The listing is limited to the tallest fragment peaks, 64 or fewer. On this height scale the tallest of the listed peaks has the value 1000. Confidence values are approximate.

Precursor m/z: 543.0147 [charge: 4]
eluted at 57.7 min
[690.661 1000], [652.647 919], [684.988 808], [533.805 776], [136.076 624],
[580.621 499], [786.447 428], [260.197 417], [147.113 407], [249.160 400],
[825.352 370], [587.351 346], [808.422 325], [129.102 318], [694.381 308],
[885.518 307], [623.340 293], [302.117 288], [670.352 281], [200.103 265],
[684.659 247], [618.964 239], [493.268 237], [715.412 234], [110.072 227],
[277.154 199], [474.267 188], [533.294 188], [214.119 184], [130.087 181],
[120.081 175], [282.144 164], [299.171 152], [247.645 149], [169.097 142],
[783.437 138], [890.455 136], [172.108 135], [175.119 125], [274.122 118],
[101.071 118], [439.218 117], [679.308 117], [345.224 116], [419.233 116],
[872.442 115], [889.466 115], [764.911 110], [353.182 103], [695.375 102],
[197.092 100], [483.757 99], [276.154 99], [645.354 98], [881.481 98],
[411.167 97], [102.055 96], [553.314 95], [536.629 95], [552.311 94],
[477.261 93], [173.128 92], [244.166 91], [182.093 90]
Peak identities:
101.071 imm(Q)
102.055 imm(E)
136.076 imm(Y)
175.119 y1
197.092 b2-17
214.119 b2
247.645 y3^2
419.233 y6^2
477.261 y3-17
483.757 y7^2
580.621 y14^3
618.964 y15^3
652.647 y16^3
690.661 y17^3
Proposed sequence: VNTDAMRSAQEEITEYRR
ID confidence: good, 90%
Elemental formula: C88H145N29O33S
Calculated monoisotopic mass: 2168.0280 Da
Backbone bonds with an ion: 8 of 17
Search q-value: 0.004
From protein: Neurofilament heavy polypeptide (Nefh, P19246)
Position in protein: 304-321
Organism: Mus musculus
Neutral mass: 2168.030 Da
Stretches of unproven order: A5-E11, I13-E15, Y16-R17

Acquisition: The sample derives from Mus musculus. Recorded for this sample: strain: C57BL/10J; extract: SDS lysate, MED FASP LysC and trypsin digest. Peptides were generated by digestion with trypsin. MS2 spectra: HCD, acquired on Q Exactive HF.